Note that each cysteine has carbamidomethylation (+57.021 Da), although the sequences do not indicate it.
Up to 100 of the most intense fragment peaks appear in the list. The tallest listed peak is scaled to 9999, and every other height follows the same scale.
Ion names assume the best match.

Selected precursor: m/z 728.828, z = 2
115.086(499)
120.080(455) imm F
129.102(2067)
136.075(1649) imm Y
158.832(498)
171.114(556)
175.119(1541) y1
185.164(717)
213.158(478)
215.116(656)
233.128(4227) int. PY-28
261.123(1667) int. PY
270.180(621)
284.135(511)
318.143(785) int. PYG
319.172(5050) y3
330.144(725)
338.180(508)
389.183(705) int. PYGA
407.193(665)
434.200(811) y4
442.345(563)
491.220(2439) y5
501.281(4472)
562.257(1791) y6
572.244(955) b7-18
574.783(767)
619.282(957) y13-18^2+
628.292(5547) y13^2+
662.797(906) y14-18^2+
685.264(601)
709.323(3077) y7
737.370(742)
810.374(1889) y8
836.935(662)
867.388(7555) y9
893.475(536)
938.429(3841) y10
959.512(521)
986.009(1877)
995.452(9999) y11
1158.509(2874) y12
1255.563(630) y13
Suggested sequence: GGSPYGAGTFAGDGSR
Assignment confidence: very high
Alternatives: nothing close
Molecular formula: C61H89N19O23; Calculated monoisotopic mass: 1455.6379 Da; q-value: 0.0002; Observed mass: 1455.641 Da; Stretches of unproven order: G1-S3, G14-S15

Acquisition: The digestion used trypsin. Data acquired on Q Exactive HF.